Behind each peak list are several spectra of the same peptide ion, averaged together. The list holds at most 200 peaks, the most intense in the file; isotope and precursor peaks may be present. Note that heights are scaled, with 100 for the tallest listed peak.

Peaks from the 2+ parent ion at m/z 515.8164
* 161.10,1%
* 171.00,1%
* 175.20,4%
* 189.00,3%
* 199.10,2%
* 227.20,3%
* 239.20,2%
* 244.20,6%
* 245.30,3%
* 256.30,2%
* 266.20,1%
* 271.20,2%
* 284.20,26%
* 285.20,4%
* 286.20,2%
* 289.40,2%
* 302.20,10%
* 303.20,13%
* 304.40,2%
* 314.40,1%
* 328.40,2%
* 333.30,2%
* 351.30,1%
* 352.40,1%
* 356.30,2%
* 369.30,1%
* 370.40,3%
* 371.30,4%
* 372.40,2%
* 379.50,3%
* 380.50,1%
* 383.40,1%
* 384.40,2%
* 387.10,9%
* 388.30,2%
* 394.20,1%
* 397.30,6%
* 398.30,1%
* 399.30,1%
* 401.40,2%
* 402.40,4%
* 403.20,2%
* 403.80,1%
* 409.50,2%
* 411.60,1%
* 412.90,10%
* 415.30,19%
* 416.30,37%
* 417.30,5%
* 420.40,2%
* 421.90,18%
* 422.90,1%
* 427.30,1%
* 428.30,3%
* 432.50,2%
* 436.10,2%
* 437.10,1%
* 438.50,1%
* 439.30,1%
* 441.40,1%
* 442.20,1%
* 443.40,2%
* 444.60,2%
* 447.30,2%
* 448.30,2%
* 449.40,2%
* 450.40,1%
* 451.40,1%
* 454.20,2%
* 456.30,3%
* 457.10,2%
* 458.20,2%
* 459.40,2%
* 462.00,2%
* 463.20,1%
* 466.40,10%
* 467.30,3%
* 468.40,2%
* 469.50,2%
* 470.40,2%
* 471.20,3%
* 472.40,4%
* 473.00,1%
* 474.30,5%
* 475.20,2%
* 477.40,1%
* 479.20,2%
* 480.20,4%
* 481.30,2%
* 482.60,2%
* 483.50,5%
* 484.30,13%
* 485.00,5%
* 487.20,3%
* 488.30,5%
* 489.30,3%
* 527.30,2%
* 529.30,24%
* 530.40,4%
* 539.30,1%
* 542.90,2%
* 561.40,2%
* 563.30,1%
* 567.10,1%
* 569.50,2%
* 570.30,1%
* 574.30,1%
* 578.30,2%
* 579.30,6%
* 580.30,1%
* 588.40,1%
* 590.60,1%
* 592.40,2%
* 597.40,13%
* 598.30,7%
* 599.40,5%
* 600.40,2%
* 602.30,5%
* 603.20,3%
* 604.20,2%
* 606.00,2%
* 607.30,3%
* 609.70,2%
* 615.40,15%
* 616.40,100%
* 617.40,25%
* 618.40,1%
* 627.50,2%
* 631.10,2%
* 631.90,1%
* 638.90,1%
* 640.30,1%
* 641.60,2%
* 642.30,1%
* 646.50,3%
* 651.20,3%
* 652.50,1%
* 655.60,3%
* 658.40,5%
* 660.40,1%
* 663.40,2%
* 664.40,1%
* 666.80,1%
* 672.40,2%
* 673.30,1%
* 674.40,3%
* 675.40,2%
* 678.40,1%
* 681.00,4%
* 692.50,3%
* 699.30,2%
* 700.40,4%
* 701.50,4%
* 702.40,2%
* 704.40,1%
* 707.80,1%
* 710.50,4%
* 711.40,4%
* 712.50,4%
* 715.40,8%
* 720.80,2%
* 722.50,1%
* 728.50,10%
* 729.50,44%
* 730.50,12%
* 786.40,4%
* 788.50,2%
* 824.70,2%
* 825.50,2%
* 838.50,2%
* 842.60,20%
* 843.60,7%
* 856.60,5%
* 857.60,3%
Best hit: STLLSLIQR
ID confidence: 0.99
Modifications: none
Chemical formula: C45H83N13O14
Matched intensity: 56%
Backbone bonds with an ion: 7 of 8
Species: Escherichia coli
Residues whose order the peaks leave open: S1-T2
Fragment assignments: y1+ = 175.20, b3-H2O+ = 284.20, b3+ = 302.20, y2+ = 303.20, b4-H2O+ = 397.30, y7-H2O++ = 412.90, b4+ = 415.30, y3+ = 416.30, y3+ iso1 = 417.30, y7++ = 421.90, b5-H2O+ = 484.30, y4+ = 529.30, y4+ iso1 = 530.40, b6-H2O+ = 597.40, b6+ = 615.40, y5+ = 616.40, y5+ iso1 = 617.40, b7-H2O+ = 710.50, b7+ = 728.50, y6+ = 729.50, y6+ iso1 = 730.50, b8-H2O+ = 838.50, y7+ = 842.60, y7+ iso1 = 843.60, b8+ = 856.60

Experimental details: The origin of the sample is Escherichia coli. Dissociation method: CID. Low-resolution MS/MS; allow 0.5 m/z on fragment masses.